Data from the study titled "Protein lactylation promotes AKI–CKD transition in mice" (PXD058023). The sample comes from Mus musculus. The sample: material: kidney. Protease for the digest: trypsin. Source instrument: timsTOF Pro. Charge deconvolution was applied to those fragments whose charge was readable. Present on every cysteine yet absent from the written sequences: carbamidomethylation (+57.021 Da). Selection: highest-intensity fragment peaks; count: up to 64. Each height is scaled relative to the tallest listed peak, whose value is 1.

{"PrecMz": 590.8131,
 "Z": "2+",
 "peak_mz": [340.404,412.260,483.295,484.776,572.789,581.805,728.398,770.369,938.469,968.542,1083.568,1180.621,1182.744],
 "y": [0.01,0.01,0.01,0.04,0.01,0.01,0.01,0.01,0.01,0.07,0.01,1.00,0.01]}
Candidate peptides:
- PDPSK[hydroxyisobutyryl]SAPAPK (confidence 0.40)
Precursor neutral mass: 1179.612 Da
Fragment ions: p 1180.621, y9 968.542, y9++ 484.776, y4 412.260, p-H2O++ 581.805, y5 483.295, y10 1083.568